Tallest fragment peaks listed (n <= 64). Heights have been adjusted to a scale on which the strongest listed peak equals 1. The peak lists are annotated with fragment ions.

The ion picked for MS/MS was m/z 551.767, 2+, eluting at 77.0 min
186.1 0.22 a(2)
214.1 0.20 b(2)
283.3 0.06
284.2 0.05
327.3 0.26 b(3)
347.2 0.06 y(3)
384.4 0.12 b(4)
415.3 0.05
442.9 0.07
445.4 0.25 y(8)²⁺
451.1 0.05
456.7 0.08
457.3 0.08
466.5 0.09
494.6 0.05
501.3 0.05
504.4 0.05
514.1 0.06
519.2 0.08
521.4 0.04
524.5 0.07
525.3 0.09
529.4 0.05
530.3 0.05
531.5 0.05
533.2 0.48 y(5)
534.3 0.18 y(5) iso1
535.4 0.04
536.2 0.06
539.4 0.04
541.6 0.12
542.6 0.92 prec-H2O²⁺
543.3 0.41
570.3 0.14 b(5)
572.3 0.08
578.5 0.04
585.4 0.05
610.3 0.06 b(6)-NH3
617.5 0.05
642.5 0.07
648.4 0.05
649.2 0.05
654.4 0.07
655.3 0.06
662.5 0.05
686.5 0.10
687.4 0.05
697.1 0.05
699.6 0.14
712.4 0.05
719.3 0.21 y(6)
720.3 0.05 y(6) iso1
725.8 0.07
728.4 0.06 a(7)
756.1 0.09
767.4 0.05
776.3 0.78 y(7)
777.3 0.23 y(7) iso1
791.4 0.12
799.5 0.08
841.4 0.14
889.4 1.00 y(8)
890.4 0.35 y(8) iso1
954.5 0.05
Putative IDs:
1. NVLGWGEGDR (0.99)
Modifications: none | Calculated monoisotopic mass: 1101.5203 Da | Intensity explained: 62% | Bond coverage: 5 of 9 | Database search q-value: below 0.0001 | Measured neutral mass: 1101.519 Da | Residues the ladder does not order: N1-V2, G6-E7, G8-R10

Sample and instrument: Species of origin: Magallana gigas. Sample details: material: gill mitochondria; extract: phosphoprotein-enriched mitochondrial proteins. The protease here was trypsin. Dissociation method: CID. Expect fragment mass errors of up to 0.5 m/z.